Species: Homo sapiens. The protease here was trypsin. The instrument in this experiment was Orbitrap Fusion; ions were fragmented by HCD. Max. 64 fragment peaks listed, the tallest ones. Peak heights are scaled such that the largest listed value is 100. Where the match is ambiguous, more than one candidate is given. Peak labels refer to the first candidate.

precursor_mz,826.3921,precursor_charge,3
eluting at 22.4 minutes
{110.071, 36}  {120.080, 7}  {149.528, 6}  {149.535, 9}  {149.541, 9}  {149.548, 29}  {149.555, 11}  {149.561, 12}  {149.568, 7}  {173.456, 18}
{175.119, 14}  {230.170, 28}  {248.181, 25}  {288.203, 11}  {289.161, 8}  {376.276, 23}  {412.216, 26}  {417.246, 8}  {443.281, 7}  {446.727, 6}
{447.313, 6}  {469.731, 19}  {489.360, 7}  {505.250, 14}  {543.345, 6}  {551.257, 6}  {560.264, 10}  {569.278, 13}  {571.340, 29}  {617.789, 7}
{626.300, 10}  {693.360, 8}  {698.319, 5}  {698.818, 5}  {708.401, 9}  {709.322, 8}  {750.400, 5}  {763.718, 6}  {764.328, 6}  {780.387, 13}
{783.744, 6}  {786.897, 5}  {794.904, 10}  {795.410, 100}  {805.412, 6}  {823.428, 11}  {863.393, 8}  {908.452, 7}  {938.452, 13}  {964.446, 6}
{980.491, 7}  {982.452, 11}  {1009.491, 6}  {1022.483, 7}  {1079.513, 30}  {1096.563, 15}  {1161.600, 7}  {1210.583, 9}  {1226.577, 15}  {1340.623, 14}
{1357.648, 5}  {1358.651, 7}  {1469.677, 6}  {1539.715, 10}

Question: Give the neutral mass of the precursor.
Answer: 2476.154 Da, obtained as 3 × (m/z − 1.00728).

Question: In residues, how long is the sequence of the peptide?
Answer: Residue count: 20.

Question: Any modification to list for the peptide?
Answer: Yes. Mods: a TMT 6/10/11-plex tag on the N-terminus and deamidation on N7.

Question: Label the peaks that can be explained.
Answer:
  175.12 y1
  288.20 y2
  417.25 y3
  693.36 y5
  780.39 y6
  908.45 y7
  1022.48 y8
  1079.51 y9
  1226.58 y10
  1340.62 y11
  1539.72 y13
  443.28 b3
  571.34 b4
  708.40 b5
  823.43 b6
  412.22 b6^2
  938.45 b7
  469.73 b7^2
  1009.49 b8
  505.25 b8^2
  569.28 b9^2
  626.30 b10^2
  805.41 b6-18
  617.79 b10-17^2
  543.35 a4
  110.07 imm(H)
  120.08 imm(F)
  230.17 cleaved tag

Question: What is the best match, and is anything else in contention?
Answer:
* (tmt)-GVGQHDN(deam)AQNFGNQSFEELR, confident, 99%

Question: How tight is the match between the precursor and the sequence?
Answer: The mass error is -1.0 ppm, as the calculated m/z is 826.3929.

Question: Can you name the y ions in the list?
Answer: y1, y2, y3, y5, y6, y7, y8, y9, y10, y11 and y13.

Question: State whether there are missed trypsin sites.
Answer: Zero missed sites.

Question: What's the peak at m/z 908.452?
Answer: The peak at m/z 908.452 is y7: the last 7 residues (QSFEELR), charge 1+.